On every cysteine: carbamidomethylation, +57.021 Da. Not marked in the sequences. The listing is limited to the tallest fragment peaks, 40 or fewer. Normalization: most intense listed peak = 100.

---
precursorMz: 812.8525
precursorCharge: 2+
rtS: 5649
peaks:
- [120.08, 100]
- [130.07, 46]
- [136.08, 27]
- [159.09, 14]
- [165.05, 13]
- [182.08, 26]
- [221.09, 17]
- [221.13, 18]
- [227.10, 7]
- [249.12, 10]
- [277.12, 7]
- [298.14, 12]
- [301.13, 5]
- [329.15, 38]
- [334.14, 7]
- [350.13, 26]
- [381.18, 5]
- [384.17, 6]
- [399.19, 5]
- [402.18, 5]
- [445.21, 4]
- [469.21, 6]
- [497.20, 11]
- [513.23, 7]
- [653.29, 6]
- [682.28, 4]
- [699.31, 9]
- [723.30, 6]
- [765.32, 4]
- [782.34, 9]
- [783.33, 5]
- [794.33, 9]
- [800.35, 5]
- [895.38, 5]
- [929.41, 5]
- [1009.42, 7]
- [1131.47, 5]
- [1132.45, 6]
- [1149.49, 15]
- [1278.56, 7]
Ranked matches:
  YGEFPEATNWTFY	very high, 99%
Molecular formula: C79H97N15O23; Calculated monoisotopic mass: 1623.6882 Da; Mass error: +1.4 ppm; Backbone bonds with an ion: 9 of 12; From protein: Protein transport protein SEC31 (SMACR_06728, A0A8S8ZL78); Observed mass: 1623.690 Da; Cleavage: one end was not made by the enzyme; Order not shown by the fragments: Y1-G2, P5-E6, W10-T11
Matched peaks:
  182.08 y1
  329.15 y2
  221.09 b2
  350.13 b3
  497.20 b4
  723.30 b6
  794.33 b7
  895.38 b8
  1009.42 b9
  469.21 a4
  221.13 int. TF-28
  227.10 int. PE
  249.12 int. TF
  277.12 int. EF
  298.14 int. PEA
  301.13 int. NW
  334.14 int. GEF
  384.17 int. TNW-18
  399.19 int. PEAT
  402.18 int. TNW
  445.21 int. FPEA
  513.23 int. PEATN
  699.31 int. PEATNW
  120.08 immonium F
  136.08 immonium Y
  159.09 immonium W

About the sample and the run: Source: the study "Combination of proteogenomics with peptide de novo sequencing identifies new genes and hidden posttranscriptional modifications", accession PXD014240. The sample comes from Sordaria macrospora. Conditions of this sample: strain: R19027 (wild type); genotype: wild type; genome: PRJNA391581; material: mycelium; time: 7 days; medium: BMM liquid medium; method: trypsin digestion, pH 8. The protease here was trypsin.